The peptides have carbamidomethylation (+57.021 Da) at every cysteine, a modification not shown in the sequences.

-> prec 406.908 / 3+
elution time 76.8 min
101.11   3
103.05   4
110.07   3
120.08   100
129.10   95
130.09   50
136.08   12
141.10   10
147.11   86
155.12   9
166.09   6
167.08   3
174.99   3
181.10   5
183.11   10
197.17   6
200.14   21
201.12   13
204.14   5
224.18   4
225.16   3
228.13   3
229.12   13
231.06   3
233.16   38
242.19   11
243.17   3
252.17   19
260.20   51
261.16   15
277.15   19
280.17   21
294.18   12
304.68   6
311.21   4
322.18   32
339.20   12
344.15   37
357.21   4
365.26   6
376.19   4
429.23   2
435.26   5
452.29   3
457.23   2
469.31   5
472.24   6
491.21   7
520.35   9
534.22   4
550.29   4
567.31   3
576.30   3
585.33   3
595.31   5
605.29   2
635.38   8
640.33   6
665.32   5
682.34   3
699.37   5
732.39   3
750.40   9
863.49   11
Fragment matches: immonium K at 101.11 | immonium F at 120.08 | y1-H2O+ at 129.10 | y1-NH3+ at 130.09 | y1+ at 147.11 | a2+ at 200.14 | internal LD-CO at 201.12 | y3++ at 204.14 | b2+ at 228.13 | internal LD at 229.12 | internal DD at 231.06 | internal LF-CO at 233.16 | y2-H2O+ at 242.19 | y2-NH3+ at 243.17 | y2+ at 260.20 | internal LF at 261.16 | b3-NH3+ at 339.20 | internal LDD at 344.15 | internal KLD at 357.21 | internal DLF at 376.19 | b4-NH3+ at 452.29 | internal LDDL at 457.23 | b4+ at 469.31 | internal KLDD at 472.24 | internal DDLF at 491.21 | y4+ at 520.35 | b5-NH3+ at 567.31 | y5+ at 635.38 | b6-NH3+ at 682.34 | b6+ at 699.37 | y6-H2O+ at 732.39 | y6+ at 750.40 | y7+ at 863.49
Best candidate: NLKLDDLFLK
ID confidence: 0.99
Not ruled out: n/a
Chemical formula: C57H95N13O16
Bonds covered: 8 of 9
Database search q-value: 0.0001
Source protein: Leucine-rich PPR motif-containing protein, mitochondrial (Lrpprc, Q6PB66)
Species: Mus musculus
Neutral mass: 1217.702 Da

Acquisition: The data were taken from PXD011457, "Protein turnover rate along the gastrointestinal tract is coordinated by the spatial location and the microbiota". The biological source of the sample is Mus musculus. Conditions of this sample: fraction: SAX fraction pH 3. Proteins were cut into peptides with trypsin. The method of fragmentation was HCD.